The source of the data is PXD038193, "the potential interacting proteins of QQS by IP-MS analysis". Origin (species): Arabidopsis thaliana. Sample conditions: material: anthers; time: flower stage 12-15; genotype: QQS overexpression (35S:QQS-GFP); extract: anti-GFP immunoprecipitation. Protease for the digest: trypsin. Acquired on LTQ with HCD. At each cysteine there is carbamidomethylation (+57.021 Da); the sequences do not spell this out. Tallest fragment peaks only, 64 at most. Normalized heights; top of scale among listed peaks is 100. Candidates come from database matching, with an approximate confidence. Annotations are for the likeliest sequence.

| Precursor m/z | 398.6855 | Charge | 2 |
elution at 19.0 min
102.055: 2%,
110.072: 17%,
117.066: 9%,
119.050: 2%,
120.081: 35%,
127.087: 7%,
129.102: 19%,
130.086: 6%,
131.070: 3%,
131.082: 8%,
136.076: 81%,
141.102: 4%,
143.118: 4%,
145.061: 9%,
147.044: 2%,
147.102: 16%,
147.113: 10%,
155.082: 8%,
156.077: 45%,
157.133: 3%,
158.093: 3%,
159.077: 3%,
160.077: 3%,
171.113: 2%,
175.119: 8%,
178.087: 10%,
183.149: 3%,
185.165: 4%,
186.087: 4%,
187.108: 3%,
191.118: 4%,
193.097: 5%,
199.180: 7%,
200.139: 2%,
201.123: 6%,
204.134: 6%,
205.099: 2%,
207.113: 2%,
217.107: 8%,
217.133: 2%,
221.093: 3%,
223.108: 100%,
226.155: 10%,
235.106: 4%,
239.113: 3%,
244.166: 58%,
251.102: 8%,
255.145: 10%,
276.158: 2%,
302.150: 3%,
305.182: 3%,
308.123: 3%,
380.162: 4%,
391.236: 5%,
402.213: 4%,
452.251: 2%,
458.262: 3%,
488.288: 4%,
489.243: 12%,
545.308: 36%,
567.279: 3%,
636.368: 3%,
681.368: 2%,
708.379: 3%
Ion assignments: imm(H) 110.072, a2 117.066, imm(F) 120.081, imm(Y) 136.076, b2 145.061, y1 156.077, y2 255.145, b3 308.123, y3 402.213, y4 489.243
Peptide call: SGYSFVH
Probability: 95%
Formula: C37H49N9O11 | Precursor error: +1.6 ppm | Cleavage: one end was not made by the enzyme | Stretches of unproven order: S1-G2